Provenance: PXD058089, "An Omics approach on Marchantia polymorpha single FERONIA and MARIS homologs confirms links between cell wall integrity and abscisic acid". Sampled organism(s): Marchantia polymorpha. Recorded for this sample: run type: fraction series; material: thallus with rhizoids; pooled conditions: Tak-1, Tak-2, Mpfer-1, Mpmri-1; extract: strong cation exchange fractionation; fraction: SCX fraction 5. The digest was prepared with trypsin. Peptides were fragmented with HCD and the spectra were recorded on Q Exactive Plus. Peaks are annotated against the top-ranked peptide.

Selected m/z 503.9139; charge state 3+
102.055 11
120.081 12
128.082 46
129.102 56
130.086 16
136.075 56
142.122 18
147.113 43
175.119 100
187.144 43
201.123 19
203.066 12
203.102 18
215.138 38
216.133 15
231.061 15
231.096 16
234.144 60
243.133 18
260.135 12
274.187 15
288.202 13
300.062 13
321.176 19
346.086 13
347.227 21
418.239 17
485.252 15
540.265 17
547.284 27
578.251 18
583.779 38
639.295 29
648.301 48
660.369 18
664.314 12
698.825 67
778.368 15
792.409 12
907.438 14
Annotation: y1 147.11; y2 234.14; y3 321.18; y6 664.31; y7 792.41; y8 907.44; y10++ 540.27; y11++ 583.78; y12++ 648.30; y13++ 698.83; b2 215.14; y1-H2O 129.10; y1-NH3 130.09; y2-H2O 216.13; y12-H2O++ 639.30; a2 187.14; int. TE-CO 203.10; int. TE 231.10; imm E 102.06
Leading candidate: LTESTADKDEVSSK [99%]
Mods: none
Matched intensity: 54%
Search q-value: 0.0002